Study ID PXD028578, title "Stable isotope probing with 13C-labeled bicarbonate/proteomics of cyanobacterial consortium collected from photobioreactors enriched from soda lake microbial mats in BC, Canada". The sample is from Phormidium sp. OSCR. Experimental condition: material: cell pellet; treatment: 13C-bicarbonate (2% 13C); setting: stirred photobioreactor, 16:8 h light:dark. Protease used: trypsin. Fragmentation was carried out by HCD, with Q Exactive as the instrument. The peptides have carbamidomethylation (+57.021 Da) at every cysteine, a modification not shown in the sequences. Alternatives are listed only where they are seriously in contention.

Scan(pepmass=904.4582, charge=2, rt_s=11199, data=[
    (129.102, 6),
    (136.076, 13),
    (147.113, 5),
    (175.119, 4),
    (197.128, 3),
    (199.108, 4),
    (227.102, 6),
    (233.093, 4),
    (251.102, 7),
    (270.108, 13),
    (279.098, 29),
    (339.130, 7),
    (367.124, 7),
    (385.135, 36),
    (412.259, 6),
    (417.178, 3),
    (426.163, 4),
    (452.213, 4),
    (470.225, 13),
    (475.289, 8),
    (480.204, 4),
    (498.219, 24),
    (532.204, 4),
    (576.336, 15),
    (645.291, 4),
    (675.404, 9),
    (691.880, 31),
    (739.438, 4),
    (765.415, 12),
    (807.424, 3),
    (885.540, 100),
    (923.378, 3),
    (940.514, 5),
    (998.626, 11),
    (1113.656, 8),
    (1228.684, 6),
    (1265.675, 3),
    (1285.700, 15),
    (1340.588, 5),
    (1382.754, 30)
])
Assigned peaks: 147.113 y1, 475.289 y5, 576.336 y6, 675.404 y7, 885.540 y9, 998.626 y10, 1113.656 y11, 1228.684 y12, 1285.700 y13, 1382.754 y14, 691.880 y14++, 765.415 y15++, 279.098 b2, 426.163 b3, 923.378 b8, 129.102 y1-H2O, 251.102 a2, 270.108 int. PGD, 385.135 int. PGDD, 417.178 int. DFPG, 498.219 int. PGDDI, 136.076 Y immonium
Call: YDFPGDDIPIVTGSALK (prob. 99%)
Chemical formula: C83H126N18O27
Calculated monoisotopic mass: 1806.9040 Da
Error: -1.2 ppm
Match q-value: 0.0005
Termini: one end was not made by the enzyme